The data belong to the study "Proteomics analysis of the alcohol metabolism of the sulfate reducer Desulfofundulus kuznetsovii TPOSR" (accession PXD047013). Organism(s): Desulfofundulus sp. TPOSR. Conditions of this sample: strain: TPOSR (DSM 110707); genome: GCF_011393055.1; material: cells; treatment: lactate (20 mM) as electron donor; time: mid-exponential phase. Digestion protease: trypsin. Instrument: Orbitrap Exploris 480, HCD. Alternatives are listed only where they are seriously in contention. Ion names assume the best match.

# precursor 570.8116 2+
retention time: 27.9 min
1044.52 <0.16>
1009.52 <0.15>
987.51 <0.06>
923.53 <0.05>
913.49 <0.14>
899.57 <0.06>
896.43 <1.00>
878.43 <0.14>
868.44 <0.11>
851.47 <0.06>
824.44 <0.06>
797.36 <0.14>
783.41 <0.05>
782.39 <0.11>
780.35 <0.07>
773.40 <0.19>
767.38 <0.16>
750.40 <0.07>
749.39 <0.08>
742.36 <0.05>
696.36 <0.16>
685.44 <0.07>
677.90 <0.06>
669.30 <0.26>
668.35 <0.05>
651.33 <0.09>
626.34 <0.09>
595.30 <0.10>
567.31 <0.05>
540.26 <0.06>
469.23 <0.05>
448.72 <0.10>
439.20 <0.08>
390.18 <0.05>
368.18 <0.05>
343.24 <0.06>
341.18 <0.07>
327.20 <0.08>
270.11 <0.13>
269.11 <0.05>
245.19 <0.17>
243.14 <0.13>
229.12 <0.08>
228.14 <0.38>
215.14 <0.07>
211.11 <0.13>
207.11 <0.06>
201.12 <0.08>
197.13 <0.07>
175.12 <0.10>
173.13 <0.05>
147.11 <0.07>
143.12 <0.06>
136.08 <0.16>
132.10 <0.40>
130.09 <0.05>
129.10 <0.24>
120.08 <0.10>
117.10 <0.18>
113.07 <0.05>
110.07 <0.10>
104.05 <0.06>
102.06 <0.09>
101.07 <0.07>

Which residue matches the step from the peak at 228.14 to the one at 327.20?
The gap comes to 99.06. The residue that fits is valine (V), residue mass 99.07.

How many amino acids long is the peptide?
Peptide length = 10 residues.

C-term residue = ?
Leucine or isoleucine (L/I)

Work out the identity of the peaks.
132.10	y1 +L
245.19	y2 +I
913.49	y8
228.14	b2 +VQ
327.20	b3 +V
595.30	b5 +MH
767.38	b7 +TA
896.43	b8 +E
448.72	b8++
1009.52	b9 +I
211.11	b2-NH3
749.39	b7-H2O
878.43	b8-H2O
567.31	a5
868.44	a8
215.14	EI-CO internal
243.14	EI internal
269.11	MH internal
368.18	VMH internal
439.20	HTAE internal
101.07	imm. Q
102.06	imm. E
104.05	imm. M
110.07	imm. H

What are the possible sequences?
VQVMHTAEIL
Match probability: 0.99

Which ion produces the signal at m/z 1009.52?
m/z: 1009.52 | Ion: b9 | Description: the first 9 residues (VQVMHTAEI), charge 1+

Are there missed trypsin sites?
Missed sites: 0.

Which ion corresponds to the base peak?
For m/z 896.43, the assignment is b8: the first 8 residues (VQVMHTAE), charge 1+.

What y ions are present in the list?
y1, y2 and y8.